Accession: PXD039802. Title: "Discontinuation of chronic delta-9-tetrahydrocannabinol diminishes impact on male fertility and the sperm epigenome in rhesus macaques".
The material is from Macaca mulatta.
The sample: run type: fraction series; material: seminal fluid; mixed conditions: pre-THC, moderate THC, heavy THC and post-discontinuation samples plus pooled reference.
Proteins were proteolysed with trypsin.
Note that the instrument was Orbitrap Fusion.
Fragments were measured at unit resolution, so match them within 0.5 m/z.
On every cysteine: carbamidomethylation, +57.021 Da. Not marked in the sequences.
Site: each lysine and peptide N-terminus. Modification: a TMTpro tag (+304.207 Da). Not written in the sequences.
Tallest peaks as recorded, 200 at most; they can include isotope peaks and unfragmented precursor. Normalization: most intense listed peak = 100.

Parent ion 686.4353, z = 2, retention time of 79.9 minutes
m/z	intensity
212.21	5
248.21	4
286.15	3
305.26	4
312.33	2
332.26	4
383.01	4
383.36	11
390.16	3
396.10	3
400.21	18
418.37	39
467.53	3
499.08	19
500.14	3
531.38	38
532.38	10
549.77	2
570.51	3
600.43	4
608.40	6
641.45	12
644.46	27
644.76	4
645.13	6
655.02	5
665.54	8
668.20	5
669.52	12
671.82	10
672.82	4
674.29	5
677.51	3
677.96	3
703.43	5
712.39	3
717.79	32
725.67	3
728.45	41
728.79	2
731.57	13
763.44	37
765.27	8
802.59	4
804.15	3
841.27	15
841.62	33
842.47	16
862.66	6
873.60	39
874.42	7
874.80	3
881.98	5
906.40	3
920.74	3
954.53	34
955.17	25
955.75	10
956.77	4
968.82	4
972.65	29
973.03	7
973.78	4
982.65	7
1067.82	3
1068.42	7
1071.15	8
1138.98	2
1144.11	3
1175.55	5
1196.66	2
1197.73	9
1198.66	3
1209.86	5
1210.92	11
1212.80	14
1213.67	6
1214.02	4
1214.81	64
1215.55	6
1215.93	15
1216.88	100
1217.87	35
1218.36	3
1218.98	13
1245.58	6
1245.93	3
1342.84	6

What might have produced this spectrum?
  LLLSAAVPAGR (prob. 99%)

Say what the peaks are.
400.21 = y4, 418.37 = b1, 531.38 = b2, 532.38 = b2 isotope, 641.45 = y7, 644.46 = b3, 677.51 = parent-H2O++, 703.43 = a4, 728.45 = y8, 731.57 = b4, 802.59 = b5, 841.62 = y9, 842.47 = y9 isotope, 873.60 = b6, 874.42 = b6 isotope, 954.53 = y10, 972.65 = b7, 1197.73 = b10, 1198.66 = b10 isotope

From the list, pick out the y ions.
y4, y7, y8, y9 and y10.

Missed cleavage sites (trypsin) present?
Missed sites: 0.

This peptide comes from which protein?
Chitotriosidase-1 (CHIT1, F7E1Y2), residues 193 to 203; the same sequence is also encoded elsewhere (other genes: 1).